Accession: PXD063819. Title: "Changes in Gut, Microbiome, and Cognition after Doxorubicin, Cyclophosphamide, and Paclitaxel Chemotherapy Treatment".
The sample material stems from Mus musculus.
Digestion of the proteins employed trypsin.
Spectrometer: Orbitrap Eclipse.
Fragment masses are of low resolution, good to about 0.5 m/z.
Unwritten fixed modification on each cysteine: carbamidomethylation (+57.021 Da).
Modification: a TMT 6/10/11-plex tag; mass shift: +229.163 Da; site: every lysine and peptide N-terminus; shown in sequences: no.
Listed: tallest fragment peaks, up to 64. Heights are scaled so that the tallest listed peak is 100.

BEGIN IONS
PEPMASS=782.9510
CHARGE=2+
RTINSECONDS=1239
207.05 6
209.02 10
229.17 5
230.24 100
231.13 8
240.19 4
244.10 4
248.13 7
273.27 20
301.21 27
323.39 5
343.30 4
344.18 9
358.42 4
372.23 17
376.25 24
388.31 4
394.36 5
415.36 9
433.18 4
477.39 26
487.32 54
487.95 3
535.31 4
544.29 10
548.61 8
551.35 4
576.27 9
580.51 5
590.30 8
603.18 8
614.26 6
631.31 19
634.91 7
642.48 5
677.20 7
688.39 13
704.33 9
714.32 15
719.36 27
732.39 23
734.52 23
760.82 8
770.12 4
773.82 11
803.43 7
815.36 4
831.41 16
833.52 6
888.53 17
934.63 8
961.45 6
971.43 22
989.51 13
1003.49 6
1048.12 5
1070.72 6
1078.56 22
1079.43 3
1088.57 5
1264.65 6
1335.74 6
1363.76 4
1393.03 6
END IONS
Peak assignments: 273.27 a1, 301.21 b1, 344.18 a2, 372.23 b2, 376.25 y1, 477.39 y2, 487.32 b3, 544.29 b4, 576.27 y3, 614.26 b5-NH3, 631.31 b5, 704.33 a6, 714.32 b6-H2O, 732.39 b6, 734.52 y5, 773.82 precursor-H2O²⁺, 803.43 a7, 831.41 b7, 833.52 y6, 888.53 b8, 934.63 y7, 961.45 a9, 971.43 b9-H2O, 989.51 b9, 1078.56 y9, 1079.43 y9 isotope, 1088.57 b10, 1264.65 y11
Suggested sequence: AADGSTVGTVTK, 0.99
Modified residues: only the fixed ones; Formula: C61[13C]8H119N15[15N]2O23; Error: +0.0 ppm; Intensity explained: 57%; Bonds covered: 11 of 11; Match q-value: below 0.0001; Neutral mass: 1563.887 Da